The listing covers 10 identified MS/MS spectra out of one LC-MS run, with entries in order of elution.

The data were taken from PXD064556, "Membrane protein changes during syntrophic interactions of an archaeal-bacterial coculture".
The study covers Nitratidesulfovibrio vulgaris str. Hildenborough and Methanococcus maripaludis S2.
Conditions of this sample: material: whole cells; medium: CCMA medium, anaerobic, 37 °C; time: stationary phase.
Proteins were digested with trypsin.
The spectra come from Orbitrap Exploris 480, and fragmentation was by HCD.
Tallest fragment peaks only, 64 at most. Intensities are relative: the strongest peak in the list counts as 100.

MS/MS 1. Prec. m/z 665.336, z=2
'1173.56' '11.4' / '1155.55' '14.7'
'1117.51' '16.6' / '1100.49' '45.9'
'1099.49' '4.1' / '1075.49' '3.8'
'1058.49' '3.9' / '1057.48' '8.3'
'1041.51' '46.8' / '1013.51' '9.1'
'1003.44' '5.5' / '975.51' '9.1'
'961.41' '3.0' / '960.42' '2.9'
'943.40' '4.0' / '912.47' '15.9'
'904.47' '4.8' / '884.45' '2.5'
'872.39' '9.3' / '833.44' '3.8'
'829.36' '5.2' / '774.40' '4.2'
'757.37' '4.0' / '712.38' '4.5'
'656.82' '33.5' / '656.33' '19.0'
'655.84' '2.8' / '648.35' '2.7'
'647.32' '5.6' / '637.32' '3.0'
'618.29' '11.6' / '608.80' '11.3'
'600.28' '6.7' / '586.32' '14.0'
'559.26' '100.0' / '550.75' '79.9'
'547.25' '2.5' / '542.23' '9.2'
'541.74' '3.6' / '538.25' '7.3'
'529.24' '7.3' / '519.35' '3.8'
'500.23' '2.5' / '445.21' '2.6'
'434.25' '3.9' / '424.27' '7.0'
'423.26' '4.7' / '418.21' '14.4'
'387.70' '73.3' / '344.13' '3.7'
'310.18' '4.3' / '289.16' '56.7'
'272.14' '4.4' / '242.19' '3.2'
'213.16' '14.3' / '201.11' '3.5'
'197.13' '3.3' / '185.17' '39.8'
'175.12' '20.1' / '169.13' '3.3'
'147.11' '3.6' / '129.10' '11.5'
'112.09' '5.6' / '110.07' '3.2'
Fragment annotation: y1 at 175.12, y2 at 289.16, y3 at 418.21, y4 at 547.25, y5 at 618.29, y6 at 774.40, y6++ at 387.70, y7++ at 445.21, y9 at 1117.51, y9++ at 559.26, y10++ at 608.80, b2 at 213.16, b6 at 712.38, b8 at 912.47, b9 at 1041.51, b10 at 1155.55, y2-NH3 at 272.14, y4-H2O at 529.24, y5-H2O at 600.28, y7-NH3 at 872.39, y8-NH3 at 1003.44, y9-NH3 at 1100.49, y9-NH3++ at 550.75, a2 at 185.17, a9 at 1013.51, prec-H2O++ at 656.33, prec-NH3++ at 656.82, internal VP-CO at 169.13, internal VP at 197.13, internal PMD at 344.13, internal PMDR at 500.23, Imm-R-NH3 at 112.09
Leading candidate: IVPMDRAEENR 0.99
Modifications: none | Explained intensity: 80%

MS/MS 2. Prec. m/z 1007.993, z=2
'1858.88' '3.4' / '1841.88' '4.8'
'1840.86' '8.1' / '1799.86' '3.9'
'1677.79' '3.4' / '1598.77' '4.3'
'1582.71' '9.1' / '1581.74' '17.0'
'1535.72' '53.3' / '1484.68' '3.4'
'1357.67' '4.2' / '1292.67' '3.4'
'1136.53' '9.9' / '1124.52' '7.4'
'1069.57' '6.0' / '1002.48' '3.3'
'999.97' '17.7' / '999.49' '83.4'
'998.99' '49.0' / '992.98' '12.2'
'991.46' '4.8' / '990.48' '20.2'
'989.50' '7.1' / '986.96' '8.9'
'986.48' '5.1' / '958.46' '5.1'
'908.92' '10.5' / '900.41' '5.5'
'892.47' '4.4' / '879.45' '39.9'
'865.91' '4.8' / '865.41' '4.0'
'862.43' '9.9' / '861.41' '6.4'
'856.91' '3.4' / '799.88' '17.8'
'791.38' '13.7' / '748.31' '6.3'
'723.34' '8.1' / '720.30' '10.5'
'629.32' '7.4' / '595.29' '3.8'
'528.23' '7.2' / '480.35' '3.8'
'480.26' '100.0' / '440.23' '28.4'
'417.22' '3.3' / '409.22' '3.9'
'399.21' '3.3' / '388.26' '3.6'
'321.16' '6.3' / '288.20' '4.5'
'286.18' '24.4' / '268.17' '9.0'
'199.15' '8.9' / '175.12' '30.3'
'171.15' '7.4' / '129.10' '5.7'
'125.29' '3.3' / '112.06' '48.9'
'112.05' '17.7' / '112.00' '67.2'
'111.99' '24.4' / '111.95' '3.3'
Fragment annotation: y1 at 175.12, y3 at 409.22, y4 at 480.26, y5 at 595.29, y6 at 723.34, y7 at 879.45, y14 at 1598.77, y14++ at 799.88, y15++ at 865.41, y16++ at 908.92, y17++ at 958.46, b2 at 199.15, b3 at 286.18, b4 at 417.22, b11 at 1136.53, b14 at 1535.72, b16 at 1677.79, b17 at 1840.86, y2-NH3 at 321.16, y7-NH3 at 862.43, y9-NH3 at 1124.52, y13-NH3 at 1484.68, y14-NH3 at 1581.74, y14-NH3++ at 791.38, y16-NH3++ at 900.41, b3-H2O at 268.17, b4-H2O at 399.21, a2 at 171.15, prec-H2O++ at 998.99, prec-NH3++ at 999.49, y15++ M+1 at 865.91
Leading candidate: VVSMPSSSVFDRQDAAYR 0.99
Modifications: none | Explained intensity: 60%

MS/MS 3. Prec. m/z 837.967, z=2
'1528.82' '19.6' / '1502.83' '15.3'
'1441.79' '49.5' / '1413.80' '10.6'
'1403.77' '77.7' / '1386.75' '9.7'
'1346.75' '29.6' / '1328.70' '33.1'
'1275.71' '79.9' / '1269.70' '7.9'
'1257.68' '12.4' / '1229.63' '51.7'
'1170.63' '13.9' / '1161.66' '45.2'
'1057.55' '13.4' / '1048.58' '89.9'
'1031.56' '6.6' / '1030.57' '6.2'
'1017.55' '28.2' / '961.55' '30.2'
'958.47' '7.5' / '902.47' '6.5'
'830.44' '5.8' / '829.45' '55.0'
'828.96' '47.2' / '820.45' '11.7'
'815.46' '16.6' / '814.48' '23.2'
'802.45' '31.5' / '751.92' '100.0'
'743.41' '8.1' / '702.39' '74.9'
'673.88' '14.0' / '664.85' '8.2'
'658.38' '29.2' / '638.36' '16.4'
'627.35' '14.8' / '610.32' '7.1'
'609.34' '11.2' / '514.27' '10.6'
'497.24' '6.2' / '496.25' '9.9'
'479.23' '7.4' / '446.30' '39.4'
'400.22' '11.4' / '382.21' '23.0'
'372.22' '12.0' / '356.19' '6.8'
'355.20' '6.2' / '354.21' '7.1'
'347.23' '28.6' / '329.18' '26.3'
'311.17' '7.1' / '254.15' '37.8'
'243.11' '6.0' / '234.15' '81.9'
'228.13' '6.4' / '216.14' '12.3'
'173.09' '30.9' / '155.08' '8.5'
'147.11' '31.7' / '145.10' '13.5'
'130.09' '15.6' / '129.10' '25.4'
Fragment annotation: y1 at 147.11, y2 at 234.15, y3 at 347.23, y4 at 446.30, y6 at 658.38, y7 at 814.48, y8 at 961.55, y9 at 1048.58, y10 at 1161.66, y11 at 1275.71, y11++ at 638.36, y12 at 1346.75, y12++ at 673.88, y13 at 1403.77, y13++ at 702.39, y14 at 1502.83, y14++ at 751.92, y15++ at 802.45, b2 at 173.09, b4 at 329.18, b5 at 400.22, b6 at 514.27, b7 at 627.35, b10 at 1017.55, b12 at 1229.63, b13 at 1328.70, b13++ at 664.85, b14 at 1441.79, b15 at 1528.82, y1-H2O at 129.10, y1-NH3 at 130.09, y2-H2O at 216.14, y9-H2O at 1030.57, y9-NH3 at 1031.56, y13-NH3 at 1386.75, y14-NH3++ at 743.41, b2-H2O at 155.08, b3-H2O at 254.15, b4-H2O at 311.17, b5-H2O at 382.21, b6-H2O at 496.25, b6-NH3 at 497.24, b7-H2O at 609.34, b7-NH3 at 610.32, a2 at 145.10, a5 at 372.22, prec-H2O++ at 828.96, prec-NH3++ at 829.45, internal NL at 228.13, internal GAN at 243.11, internal GANL at 356.19
Leading candidate: ATVGANLSFRPDVLSK 0.99
Modifications: none | Explained intensity: 92%

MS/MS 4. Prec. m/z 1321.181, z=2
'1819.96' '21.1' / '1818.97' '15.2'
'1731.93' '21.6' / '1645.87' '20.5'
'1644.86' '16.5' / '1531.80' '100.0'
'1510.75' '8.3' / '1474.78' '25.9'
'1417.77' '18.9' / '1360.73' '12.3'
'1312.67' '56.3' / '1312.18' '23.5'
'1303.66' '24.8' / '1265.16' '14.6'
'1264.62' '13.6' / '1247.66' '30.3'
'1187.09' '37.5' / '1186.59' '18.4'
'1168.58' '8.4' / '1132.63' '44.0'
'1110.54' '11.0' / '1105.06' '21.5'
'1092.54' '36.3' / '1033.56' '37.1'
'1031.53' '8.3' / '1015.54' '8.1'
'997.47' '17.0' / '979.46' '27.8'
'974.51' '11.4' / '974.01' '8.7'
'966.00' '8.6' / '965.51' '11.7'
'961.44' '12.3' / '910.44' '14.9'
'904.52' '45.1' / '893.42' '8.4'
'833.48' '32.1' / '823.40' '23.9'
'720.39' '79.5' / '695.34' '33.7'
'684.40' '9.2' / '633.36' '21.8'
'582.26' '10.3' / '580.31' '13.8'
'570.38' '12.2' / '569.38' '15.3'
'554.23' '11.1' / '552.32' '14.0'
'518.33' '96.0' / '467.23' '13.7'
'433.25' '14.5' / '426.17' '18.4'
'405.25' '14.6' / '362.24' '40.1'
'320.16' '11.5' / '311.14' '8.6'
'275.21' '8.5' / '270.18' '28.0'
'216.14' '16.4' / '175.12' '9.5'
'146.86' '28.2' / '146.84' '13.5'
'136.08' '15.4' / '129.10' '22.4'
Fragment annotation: y2 at 275.21, y3 at 362.24, y5 at 518.33, y6 at 633.36, y7 at 720.39, y8 at 833.48, y9 at 904.52, y10 at 1033.56, y11 at 1132.63, y12 at 1247.66, y13 at 1360.73, y14 at 1417.77, y15 at 1474.78, y16 at 1531.80, y18 at 1731.93, y19 at 1818.97, y20++ at 974.01, y21++ at 1031.53, y22++ at 1105.06, y23++ at 1186.59, y25++ at 1264.62, b3 at 270.18, b4 at 433.25, b5 at 580.31, b6 at 695.34, b7 at 823.40, b8 at 910.44, b9 at 997.47, b10 at 1110.54, y1-H2O at 129.10, y10-H2O at 1015.54, b9-H2O at 979.46, b10-H2O at 1092.54, a4 at 405.25, a5 at 552.32, prec-H2O++ at 1312.18, prec-NH3++ at 1312.67, internal SK at 216.14, internal YF at 311.14, internal GVY at 320.16, internal YFD at 426.17, internal GVYF at 467.23, internal YFDQ at 554.23, Imm-Y at 136.08, y20++ M+1 at 974.51, y23++ M+1 at 1187.09, y19 M+1 at 1819.96
Leading candidate: IGVYFDQSSIGGGLDVEALSDGVSKK 0.99
Modifications: none | Explained intensity: 84%

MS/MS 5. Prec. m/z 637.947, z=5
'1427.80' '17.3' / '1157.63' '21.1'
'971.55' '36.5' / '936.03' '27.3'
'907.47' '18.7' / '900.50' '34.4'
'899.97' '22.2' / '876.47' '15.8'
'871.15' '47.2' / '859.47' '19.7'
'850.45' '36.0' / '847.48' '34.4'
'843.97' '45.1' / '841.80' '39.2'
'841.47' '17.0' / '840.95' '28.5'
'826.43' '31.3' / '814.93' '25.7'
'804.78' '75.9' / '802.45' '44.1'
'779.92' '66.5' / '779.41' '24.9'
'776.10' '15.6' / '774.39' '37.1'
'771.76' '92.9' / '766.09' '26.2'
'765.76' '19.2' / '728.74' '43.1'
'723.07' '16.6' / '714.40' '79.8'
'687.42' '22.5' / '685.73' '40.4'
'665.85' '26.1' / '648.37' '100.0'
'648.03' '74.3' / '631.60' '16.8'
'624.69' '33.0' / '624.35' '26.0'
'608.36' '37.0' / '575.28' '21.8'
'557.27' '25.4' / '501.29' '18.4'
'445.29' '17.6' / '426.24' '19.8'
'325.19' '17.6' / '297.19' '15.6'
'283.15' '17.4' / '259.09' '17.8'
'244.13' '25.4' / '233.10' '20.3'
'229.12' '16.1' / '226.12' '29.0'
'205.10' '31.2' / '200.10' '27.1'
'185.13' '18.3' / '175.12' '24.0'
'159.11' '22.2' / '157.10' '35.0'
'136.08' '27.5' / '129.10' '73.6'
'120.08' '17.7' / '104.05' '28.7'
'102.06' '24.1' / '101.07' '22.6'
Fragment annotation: y1 at 175.12, y4 at 445.29, y6 at 687.42, y7 at 802.45, y9++ at 501.29, y11++ at 608.36, y13 at 1427.80, y13++ at 714.40, y14++ at 779.92, y15++ at 843.97, y16++ at 900.50, y17++ at 936.03, y17+++ at 624.35, y18++ at 971.55, y18+++ at 648.03, y19+++ at 685.73, y20+++ at 728.74, y21+++ at 771.76, y22+++ at 804.78, y23+++ at 847.48, y24+++ at 871.15, b2 at 157.10, b3 at 244.13, b6 at 575.28, b8 at 774.39, b3-H2O at 226.12, b4-H2O at 325.19, b5-H2O at 426.24, b6-H2O at 557.27, a2 at 129.10, internal IA at 185.13, internal AQ at 200.10, internal TM-CO at 205.10, internal VE at 229.12, internal TM at 233.10, internal EE at 259.09, Imm-Q at 101.07, Imm-E at 102.06, Imm-M at 104.05, y17+++ M+1 at 624.69, y18+++ M+1 at 648.37
Leading candidate: VGSVTMAQVEEIAALKMPDLTAKDLEAAKR 0.99
Modifications: none | Explained intensity: 75%

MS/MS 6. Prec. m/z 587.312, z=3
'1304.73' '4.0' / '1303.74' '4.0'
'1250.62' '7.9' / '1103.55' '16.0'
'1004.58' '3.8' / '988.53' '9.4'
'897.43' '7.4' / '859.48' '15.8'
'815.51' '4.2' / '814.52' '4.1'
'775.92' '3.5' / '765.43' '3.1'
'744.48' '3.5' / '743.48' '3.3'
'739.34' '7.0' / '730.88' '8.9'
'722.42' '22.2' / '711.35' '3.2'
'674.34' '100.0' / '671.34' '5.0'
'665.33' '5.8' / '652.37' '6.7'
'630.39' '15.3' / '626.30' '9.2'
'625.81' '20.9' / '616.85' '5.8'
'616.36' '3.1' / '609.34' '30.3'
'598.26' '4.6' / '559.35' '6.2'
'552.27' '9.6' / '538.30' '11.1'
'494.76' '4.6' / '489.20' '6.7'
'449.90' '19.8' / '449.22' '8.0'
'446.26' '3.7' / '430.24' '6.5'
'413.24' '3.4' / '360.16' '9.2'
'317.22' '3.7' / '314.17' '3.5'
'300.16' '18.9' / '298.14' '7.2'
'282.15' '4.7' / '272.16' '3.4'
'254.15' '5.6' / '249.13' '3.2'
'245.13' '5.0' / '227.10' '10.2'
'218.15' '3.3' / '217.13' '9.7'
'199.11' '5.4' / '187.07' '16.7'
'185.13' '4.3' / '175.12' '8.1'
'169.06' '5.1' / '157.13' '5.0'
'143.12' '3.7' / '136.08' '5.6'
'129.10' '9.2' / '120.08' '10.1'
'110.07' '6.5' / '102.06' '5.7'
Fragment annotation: y1 at 175.12, y4 at 538.30, y5 at 609.34, y6 at 722.42, y7 at 859.48, y7++ at 430.24, y8 at 988.53, y8++ at 494.76, y9 at 1103.55, y10 at 1250.62, y10++ at 625.81, y11++ at 674.34, y12++ at 730.88, b2 at 187.07, b3 at 300.16, b4 at 413.24, y11-H2O++ at 665.33, b2-H2O at 169.06, b3-H2O at 282.15, a1 at 102.06, a3 at 272.16, internal LA-CO at 157.13, internal LA at 185.13, internal PF-CO at 217.13, internal PF at 245.13, internal PFD at 360.16, internal PFDE at 489.20, internal PFDEHL at 739.34, Imm-H at 110.07, Imm-F at 120.08, Imm-Y at 136.08
Leading candidate: EGLLPFDEHLASYLR 0.99
Modifications: none | Explained intensity: 67%
Apparently also in the isolation window: YKLKIEEVVEAPEAIALEVAK (4+, m/z 586.34): y2 at 218.15, y3 at 317.22, y4 at 446.26, y5 at 559.35, y6 at 630.39

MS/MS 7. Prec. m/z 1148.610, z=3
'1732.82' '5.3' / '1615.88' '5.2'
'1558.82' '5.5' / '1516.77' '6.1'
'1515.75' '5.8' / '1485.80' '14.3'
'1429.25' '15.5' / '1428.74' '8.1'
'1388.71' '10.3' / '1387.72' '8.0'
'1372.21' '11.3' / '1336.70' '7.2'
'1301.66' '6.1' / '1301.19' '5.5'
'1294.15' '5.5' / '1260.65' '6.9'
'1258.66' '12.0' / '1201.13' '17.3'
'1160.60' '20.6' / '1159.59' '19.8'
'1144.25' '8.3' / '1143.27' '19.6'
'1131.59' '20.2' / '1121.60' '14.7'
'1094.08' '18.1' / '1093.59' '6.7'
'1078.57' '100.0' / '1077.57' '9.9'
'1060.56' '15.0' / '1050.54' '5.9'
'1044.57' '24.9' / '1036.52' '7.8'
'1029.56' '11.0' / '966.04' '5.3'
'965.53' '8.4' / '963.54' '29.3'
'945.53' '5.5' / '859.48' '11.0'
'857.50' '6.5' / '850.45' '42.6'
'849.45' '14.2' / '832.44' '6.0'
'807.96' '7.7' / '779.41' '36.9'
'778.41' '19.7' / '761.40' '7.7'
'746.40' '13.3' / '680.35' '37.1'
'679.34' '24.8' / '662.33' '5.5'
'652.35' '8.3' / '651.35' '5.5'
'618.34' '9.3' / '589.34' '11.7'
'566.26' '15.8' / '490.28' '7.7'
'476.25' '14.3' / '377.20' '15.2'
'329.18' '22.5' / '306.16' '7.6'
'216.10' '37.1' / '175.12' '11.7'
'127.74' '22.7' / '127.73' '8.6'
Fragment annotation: y1 at 175.12, y2 at 306.16, y3 at 377.20, y4 at 490.28, y5 at 618.34, y6 at 746.40, y7 at 859.48, y9 at 1044.57, y10 at 1159.59, y11 at 1258.66, y13 at 1515.75, b2 at 216.10, b3 at 329.18, b4 at 476.25, b5 at 589.34, b20++ at 1093.59, y10 M+1 at 1160.60, y13 M+1 at 1516.77
Leading candidate: SQIFLLAAGRKEAVEVSEQEVDGQLQQLAMR 0.99
Modifications: none | Explained intensity: 27%

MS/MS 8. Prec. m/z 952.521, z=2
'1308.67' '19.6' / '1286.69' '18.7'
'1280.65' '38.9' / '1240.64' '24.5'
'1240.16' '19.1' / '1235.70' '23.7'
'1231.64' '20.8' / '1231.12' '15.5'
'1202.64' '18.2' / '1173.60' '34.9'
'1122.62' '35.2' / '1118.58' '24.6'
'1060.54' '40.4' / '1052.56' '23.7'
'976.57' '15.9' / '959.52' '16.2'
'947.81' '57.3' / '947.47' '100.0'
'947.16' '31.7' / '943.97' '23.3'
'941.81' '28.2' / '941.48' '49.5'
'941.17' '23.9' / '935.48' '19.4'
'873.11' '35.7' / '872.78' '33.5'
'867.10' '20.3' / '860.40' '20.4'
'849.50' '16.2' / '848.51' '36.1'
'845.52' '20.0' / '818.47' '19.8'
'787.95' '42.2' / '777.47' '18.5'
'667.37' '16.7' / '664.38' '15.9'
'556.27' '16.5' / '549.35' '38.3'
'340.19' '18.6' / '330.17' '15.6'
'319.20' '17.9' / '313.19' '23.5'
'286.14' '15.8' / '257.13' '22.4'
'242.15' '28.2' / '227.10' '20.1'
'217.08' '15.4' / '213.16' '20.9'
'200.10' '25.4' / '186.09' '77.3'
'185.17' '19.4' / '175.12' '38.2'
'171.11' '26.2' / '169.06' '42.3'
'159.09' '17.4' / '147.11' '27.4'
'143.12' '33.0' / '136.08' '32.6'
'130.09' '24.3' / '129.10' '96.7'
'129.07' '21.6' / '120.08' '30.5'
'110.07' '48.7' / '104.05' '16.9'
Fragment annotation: y1 at 147.11, y9 at 1122.62, y10 at 1235.70, y13++ at 787.95, b2 at 217.08, b3 at 330.17, b5 at 556.27, y1-H2O at 129.10, y1-NH3 at 130.09, Imm-Y at 136.08
Leading candidate: TDLPEIISYIKNEQIK 0.90
Modifications: none | Explained intensity: 18%

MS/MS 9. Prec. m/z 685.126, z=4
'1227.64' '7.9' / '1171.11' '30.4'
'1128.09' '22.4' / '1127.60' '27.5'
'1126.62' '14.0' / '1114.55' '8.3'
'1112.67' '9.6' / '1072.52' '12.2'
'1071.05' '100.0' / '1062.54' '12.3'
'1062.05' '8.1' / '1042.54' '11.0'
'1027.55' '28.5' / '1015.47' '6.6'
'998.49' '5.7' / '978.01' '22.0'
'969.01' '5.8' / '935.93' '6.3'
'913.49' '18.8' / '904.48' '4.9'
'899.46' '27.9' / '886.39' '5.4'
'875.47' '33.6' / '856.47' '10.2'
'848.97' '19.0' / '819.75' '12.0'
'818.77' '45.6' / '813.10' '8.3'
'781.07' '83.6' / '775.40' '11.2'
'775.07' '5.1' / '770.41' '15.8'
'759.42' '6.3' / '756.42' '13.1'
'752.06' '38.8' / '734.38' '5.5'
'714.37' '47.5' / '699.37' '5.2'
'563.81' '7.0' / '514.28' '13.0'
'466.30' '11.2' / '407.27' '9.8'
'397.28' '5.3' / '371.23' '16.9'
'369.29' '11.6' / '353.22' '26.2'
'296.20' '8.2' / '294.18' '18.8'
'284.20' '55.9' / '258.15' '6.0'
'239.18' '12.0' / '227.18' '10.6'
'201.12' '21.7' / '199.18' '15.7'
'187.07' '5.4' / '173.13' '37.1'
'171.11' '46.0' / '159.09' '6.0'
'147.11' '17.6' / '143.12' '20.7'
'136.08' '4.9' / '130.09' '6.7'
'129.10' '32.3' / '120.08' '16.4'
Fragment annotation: y1 at 147.11, y2 at 294.18, y3 at 407.27, y5 at 699.37, y6 at 770.41, y7 at 899.46, y8 at 1027.55, y8++ at 514.28, y9 at 1126.62, y9++ at 563.81, y13++ at 756.42, y15++ at 848.97, y16++ at 913.49, y17++ at 978.01, y18++ at 1042.54, y19++ at 1071.05, y19+++ at 714.37, y20++ at 1127.60, y20+++ at 752.06, y21++ at 1171.11, y21+++ at 781.07, y22++ at 1227.64, y22+++ at 818.77, y23+++ at 856.47, y24+++ at 875.47, b2 at 171.11, b3 at 284.20, b4 at 397.28, y1-H2O at 129.10, y1-NH3 at 130.09, y16-H2O++ at 904.48, y17-H2O++ at 969.01, y19-H2O++ at 1062.05, y19-NH3++ at 1062.54, b5-H2O at 466.30, a2 at 143.12, a4 at 369.29, internal LS-CO at 173.13, internal GE at 187.07, internal LL-CO at 199.18, internal LS at 201.12, internal LL at 227.18, internal GLLS at 371.23, Imm-F at 120.08, Imm-Y at 136.08
Leading candidate: IGLLSIGEEEGKGNTLVKEAYELFK 0.99
Modifications: none | Explained intensity: 85%

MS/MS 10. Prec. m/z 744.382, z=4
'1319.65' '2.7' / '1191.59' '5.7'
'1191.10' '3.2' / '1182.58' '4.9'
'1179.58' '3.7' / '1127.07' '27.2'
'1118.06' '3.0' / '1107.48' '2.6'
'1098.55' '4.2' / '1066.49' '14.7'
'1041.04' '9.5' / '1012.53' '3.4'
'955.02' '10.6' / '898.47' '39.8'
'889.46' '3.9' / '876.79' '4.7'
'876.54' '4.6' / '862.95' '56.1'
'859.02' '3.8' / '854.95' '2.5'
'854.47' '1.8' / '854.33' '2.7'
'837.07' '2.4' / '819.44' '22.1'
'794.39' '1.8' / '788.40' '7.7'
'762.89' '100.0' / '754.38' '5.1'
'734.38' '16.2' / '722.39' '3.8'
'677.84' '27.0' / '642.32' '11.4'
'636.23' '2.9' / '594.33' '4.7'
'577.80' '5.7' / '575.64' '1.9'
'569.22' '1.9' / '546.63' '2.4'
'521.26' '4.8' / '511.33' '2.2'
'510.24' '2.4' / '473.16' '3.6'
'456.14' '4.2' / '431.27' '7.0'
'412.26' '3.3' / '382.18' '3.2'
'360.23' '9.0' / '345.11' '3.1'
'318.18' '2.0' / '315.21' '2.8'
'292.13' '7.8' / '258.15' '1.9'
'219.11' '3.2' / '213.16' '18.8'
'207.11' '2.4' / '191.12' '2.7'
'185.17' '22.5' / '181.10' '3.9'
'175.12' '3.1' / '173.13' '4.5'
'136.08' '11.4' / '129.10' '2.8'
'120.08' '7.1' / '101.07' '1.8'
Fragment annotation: y1 at 175.12, y3++ at 181.10, y9++ at 521.26, y10++ at 577.80, y11++ at 642.32, y12++ at 677.84, y13++ at 734.38, y14++ at 762.89, y15++ at 819.44, y15+++ at 546.63, y16++ at 862.95, y16+++ at 575.64, y17++ at 898.47, y18++ at 955.02, y19++ at 1012.53, y20++ at 1041.04, y21++ at 1098.55, y22++ at 1127.07, y23++ at 1191.10, y23+++ at 794.39, b2 at 213.16, b3 at 360.23, b4 at 431.27, b5 at 594.33, b6 at 722.39, b10 at 1066.49, b11 at 1179.58, y14-NH3++ at 754.38, y17-H2O++ at 889.46, y22-H2O++ at 1118.06, y23-NH3++ at 1182.58, b13-H2O at 1319.65, a2 at 185.17, internal FA-CO at 191.12, internal FA at 219.11, internal SIG at 258.15, internal YQ at 292.13, internal VFA at 318.18, internal GDGD at 345.11, internal FAY at 382.18, internal FAYQ at 510.24, Imm-Q at 101.07, Imm-F at 120.08, Imm-Y at 136.08
Leading candidate: IVFAYQGDGDLASIGLAEIMHAANRGER 0.99
Modifications: none | Explained intensity: 88%